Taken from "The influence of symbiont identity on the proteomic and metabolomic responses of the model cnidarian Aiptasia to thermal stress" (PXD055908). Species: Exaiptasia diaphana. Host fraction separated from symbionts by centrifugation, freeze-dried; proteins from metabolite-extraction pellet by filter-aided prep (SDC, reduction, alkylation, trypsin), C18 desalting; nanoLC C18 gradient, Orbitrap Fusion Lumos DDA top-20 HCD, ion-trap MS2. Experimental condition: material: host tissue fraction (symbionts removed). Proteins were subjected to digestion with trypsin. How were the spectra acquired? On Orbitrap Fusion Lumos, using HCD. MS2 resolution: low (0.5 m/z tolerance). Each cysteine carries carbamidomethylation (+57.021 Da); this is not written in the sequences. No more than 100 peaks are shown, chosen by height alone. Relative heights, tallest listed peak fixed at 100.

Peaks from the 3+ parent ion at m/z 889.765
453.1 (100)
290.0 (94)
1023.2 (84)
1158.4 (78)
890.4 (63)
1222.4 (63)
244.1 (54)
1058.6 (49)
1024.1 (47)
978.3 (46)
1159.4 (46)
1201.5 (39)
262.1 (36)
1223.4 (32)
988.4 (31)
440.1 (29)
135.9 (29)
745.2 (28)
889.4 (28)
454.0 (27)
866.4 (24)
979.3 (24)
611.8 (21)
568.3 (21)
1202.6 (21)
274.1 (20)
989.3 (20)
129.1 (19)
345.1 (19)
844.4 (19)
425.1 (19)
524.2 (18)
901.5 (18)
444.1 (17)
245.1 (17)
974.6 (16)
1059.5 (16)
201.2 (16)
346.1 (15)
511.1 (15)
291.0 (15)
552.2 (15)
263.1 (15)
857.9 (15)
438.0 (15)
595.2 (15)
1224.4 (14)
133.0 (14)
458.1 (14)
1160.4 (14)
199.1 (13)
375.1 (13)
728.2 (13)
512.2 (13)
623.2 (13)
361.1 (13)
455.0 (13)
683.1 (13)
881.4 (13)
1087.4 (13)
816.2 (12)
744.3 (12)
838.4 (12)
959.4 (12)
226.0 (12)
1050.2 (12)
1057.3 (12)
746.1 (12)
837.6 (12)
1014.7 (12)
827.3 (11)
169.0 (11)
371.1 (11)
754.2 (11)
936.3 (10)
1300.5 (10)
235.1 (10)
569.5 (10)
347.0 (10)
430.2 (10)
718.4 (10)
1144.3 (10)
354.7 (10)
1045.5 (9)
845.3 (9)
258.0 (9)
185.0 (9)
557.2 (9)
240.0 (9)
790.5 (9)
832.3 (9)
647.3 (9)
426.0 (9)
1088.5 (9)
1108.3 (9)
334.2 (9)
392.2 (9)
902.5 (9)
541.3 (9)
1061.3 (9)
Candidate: CEYVAPSEGPYNVNVSFADKPVPK, probability 0.99
Modified residues: only the fixed ones
Chemical formula: C120H179N29O38S
Backbone bonds with an ion: 15 of 23
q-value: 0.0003
Order taken from the database: C1-E2, S7-E8, P10-V13, A18-D19, P21-V22, P23-K24
Fragment annotation:
133.0: a1+
135.9: imm(Y)
244.1: y2+
262.1: a2+
290.0: b2+
425.1: a3+
440.1: y4+
453.1: b3+
454.0: b3+ M+1
568.3: y5+
569.5: y5+ M+1
595.2: a5+
623.2: b5+
754.2: y7+
838.4: y15++
866.4: y16++
901.5: y8+
902.5: y8+ M+1
936.3: b8+
974.6: y18++
988.4: y9+
989.3: y9+ M+1
1023.2: y19++
1058.6: y20++
1087.4: y10+
1088.5: y10+ M+1
1108.3: y21++
1201.5: y11+
1202.6: y11+ M+1